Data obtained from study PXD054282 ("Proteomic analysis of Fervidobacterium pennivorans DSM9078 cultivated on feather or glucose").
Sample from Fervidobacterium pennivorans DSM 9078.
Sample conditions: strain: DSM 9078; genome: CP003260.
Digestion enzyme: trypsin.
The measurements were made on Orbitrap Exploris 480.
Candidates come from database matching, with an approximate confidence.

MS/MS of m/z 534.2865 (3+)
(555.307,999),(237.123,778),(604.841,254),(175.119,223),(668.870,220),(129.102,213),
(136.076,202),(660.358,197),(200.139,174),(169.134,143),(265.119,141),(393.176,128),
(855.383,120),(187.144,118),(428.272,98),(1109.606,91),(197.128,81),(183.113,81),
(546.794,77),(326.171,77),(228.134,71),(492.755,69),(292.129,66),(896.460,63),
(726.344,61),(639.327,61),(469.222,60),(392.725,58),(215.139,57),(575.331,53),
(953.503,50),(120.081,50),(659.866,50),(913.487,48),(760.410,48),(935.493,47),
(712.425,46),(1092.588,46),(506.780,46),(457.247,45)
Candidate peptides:
  TYQVPVEVQEPRR (99%)
Theoretical neutral mass: 1599.8369 Da
Precursor error: +0.5 ppm
Bonds covered: 8 of 12
Source protein: Small ribosomal subunit protein uS7 (rpsG, H9UDA1)
Residues: 83-95
Taxon: Fervidobacterium pennivorans
Observed mass: 1599.838 Da
Order not shown by the fragments: T1-Y2, V8-E10, P11-R12
Peak labels:
| m/z | ion |
|---|---|
| 175.12 | y_1 |
| 428.27 | y_3 |
| 392.73 | y_6++ |
| 913.49 | y_7 |
| 457.25 | y_7++ |
| 506.78 | y_8++ |
| 1109.61 | y_9 |
| 555.31 | y_9++ |
| 604.84 | y_10++ |
| 668.87 | y_11++ |
| 265.12 | b_2 |
| 393.18 | b_3 |
| 896.46 | y_7-NH3 |
| 1092.59 | y_9-NH3 |
| 546.79 | y_9-NH3++ |
| 659.87 | y_11-H2O++ |
| 660.36 | y_11-NH3++ |
| 237.12 | a_2 |
| 169.13 | int VP-CO |
| 197.13 | int VP |
| 200.14 | int QV-CO |
| 228.13 | int QV |
| 292.13 | int YQ |
| 326.17 | int PVE |
| 136.08 | imm. Y |